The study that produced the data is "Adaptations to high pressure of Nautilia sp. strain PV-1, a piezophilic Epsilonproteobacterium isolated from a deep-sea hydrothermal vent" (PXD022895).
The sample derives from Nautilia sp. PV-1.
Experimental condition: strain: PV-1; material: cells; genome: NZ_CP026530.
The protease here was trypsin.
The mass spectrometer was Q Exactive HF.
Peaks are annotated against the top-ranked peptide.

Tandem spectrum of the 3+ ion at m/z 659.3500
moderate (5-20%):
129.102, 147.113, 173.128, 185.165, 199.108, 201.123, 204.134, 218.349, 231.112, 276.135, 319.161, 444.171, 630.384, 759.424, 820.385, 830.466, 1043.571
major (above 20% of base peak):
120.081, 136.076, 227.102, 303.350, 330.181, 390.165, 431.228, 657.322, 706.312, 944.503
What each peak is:
mz,ion
147.11,y1
630.38,y5
759.42,y6
830.47,y7
944.50,y8
1043.57,y9
231.11,b2
330.18,b3
431.23,b4
657.32,b6
820.39,b7
129.10,y1-18
173.13,internal VT-28
199.11,internal TP
201.12,internal VT
227.10,internal PE
390.17,internal PEY
444.17,internal NAEE
120.08,F immonium
136.08,Y immonium
Match: (+26.02)-FGVTPEYLVNAEEIQIK
Match probability: 0.90
Modified residues: an acetaldehyde adduct on the N-terminus | Precursor error: -1.0 ppm | Share of listed intensity explained: 82% | Cleavages seen: 11 of 16 | Protein match: glutamate synthase (NADPH) (NAMH_1569, B9L6G9) | Residues: 910-926 | Order not fixed by the main ion series: F1-G2, P5-E6, E13-I16